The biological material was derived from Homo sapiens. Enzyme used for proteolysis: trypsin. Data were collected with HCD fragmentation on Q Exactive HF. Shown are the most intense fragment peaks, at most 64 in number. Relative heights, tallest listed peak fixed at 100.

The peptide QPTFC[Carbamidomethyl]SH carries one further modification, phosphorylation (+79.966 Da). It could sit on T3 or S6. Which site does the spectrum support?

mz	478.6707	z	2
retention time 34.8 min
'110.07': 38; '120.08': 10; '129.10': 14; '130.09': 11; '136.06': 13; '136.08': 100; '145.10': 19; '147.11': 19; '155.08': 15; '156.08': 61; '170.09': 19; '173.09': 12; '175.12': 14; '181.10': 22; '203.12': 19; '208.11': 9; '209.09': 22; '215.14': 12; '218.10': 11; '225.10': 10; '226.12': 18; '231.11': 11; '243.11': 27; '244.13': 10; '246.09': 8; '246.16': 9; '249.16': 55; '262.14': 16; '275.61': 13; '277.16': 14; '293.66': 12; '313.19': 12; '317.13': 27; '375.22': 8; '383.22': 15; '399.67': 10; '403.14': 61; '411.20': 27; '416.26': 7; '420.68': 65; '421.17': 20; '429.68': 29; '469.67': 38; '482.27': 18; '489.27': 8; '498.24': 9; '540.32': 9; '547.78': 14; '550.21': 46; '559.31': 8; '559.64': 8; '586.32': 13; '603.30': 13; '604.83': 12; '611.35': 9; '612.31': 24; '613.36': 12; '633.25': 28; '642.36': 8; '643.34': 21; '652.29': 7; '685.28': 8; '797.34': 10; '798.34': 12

The ion evidence from y2 at 243.11, y3 at 403.14 and y4 at 550.21 matches a modified T3 and not a modification on S6. The modification sits at T3, so the peptide is QPT[Phospho]FC[Carbamidomethyl]SH.

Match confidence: 99%
Fragment annotation:
403.14,y3
156.08,y1
550.21,y4
110.07,imm H
469.67,precursor-H2O^2+
429.68,precursor-H3PO4^2+
633.25,y5-H3PO4
243.11,y2
317.13,y5-H3PO4^2+
209.09,b2-NH3
226.12,b2
275.61,y4^2+
120.08,imm F
225.10,y2-H2O
208.11,b2-H2O